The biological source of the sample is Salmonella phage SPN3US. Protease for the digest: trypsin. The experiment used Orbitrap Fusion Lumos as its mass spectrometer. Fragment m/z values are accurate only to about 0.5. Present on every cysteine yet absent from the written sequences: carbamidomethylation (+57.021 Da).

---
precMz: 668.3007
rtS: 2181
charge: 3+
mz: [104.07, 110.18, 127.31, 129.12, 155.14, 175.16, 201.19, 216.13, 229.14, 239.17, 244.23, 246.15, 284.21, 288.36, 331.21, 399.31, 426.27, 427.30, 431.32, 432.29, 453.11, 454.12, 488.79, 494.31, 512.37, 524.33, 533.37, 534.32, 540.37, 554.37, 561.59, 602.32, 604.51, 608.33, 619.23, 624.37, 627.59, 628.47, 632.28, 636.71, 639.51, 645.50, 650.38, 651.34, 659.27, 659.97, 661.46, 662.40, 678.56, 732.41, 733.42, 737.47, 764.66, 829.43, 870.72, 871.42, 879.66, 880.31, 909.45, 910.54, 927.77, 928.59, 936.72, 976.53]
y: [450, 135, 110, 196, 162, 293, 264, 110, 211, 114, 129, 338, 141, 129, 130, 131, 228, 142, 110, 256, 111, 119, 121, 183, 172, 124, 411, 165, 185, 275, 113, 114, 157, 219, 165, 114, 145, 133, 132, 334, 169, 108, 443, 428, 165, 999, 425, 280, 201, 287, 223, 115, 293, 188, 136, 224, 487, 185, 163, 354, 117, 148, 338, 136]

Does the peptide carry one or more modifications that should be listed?
None to report.

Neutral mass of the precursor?
Result 2001.880 Da; calc: (m/z − 1.00728) × 3.

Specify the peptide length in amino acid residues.
Its length is 18 residues.

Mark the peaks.
175.16 = y1 | 331.21 = y3 | 432.29 = y4 | 533.37 = y5 | 661.46 = y6 | 732.41 = y7 | 431.32 = y8²⁺ | 678.56 = y12²⁺ | 764.66 = y14²⁺ | 879.66 = y16²⁺ | 936.72 = y17²⁺ | 246.15 = b2 | 636.71 = b11²⁺ | 229.14 = b2-NH3 | 104.07 = Imm-M | 110.18 = Imm-H | 534.32 = y5 isotope

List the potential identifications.
MNTEATHDQNEAQTTGVR
ID confidence: almost certain, 99%